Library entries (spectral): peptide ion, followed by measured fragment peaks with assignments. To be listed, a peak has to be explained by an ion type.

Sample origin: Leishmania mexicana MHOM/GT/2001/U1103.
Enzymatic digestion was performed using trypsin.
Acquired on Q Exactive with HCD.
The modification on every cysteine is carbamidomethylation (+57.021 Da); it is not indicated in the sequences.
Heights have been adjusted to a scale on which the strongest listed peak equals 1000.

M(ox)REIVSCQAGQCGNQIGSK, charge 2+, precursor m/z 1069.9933
216.135 | 42 y2-H2O
234.144 | 223 y2
273.155 | 69 y3-H2O
291.166 | 1000 y3
300.129 | 50 int. GNQ
332.103 | 65 int. CGN
369.190 | 141 b3-CH4SO
404.251 | 552 y4
460.161 | 91 int. QCGN
482.269 | 81 b4-CH4SO
515.279 | 151 y5-NH3
532.309 | 75 y5
546.269 | 188 b4
581.336 | 304 b5-CH4SO
617.344 | 166 a5
645.339 | 360 b5
668.371 | 159 b6-CH4SO
703.372 | 180 y7
732.372 | 61 b6
828.403 | 176 b7-CH4SO
863.401 | 252 y8
956.455 | 254 b8-CH4SO
1020.465 | 154 b8
1027.495 | 305 b9-CH4SO
1031.461 | 50 y10-NH3
1037.985 | 166 p-CH4SO(2+)
1048.478 | 202 y10
1084.522 | 79 b10-CH4SO
1085.516 | 90 b10-CH4SO+i
1212.572 | 216 b11-CH4SO
1276.574 | 177 b11
1372.609 | 76 b12-CH4SO
1494.630 | 169 y14
1671.733 | 197 b15-CH4SO
Reliability: 99%